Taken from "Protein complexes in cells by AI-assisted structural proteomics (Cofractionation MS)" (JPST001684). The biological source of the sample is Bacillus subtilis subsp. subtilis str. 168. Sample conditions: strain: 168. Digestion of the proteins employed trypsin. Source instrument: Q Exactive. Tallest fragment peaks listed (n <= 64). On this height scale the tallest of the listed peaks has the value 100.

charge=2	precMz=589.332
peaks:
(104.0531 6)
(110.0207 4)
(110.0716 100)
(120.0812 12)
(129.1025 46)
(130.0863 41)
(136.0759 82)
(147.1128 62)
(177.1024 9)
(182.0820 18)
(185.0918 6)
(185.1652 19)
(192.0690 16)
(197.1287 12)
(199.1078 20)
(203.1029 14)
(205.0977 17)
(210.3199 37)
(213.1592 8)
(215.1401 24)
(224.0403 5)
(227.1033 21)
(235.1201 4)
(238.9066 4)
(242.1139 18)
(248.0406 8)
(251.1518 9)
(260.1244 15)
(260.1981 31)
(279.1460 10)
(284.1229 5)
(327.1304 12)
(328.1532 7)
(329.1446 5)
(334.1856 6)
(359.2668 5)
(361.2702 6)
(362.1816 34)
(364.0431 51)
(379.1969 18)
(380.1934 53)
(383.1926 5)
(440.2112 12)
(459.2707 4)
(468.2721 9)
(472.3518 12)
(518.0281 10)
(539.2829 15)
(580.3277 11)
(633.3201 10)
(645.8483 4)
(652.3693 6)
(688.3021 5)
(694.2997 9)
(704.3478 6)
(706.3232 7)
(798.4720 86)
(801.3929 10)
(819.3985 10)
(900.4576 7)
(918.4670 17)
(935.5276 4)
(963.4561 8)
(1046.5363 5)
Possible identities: {"EIHPNDIVIK": 0.99}
Modified residues: none; Calculated mass: 1176.6503 Da; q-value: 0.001; Protein: (R,R)-butanediol dehydrogenase (bdhA, O34788); Protein positions: 274-283; Protein's organism: Bacillus subtilis; Specificity: one end was not made by the enzyme
Ions assigned: 110.0716 -> immonium H | 129.1025 -> y1-H2O+ | 130.0863 -> y1-NH3+ | 147.1128 -> y1+ | 185.1652 -> internal IV-CO | 213.1592 -> internal IV | 215.1401 -> a2+ | 235.1201 -> internal HP | 251.1518 -> internal IH | 260.1981 -> y2+ | 327.1304 -> internal PND | 359.2668 -> y3+ | 362.1816 -> b3-H2O+ | 380.1934 -> b3+ | 440.2112 -> internal PNDI | 459.2707 -> y8-H2O++ | 468.2721 -> y8++ | 472.3518 -> y4+ | 539.2829 -> internal PNDIV | 580.3277 -> precursor-H2O++ | 652.3693 -> internal PNDIVI | 688.3021 -> b6-H2O+ | 706.3232 -> b6+ | 798.4720 -> y7+ | 801.3929 -> b7-H2O+ | 819.3985 -> b7+ | 900.4576 -> b8-H2O+ | 918.4670 -> b8+ | 935.5276 -> y8+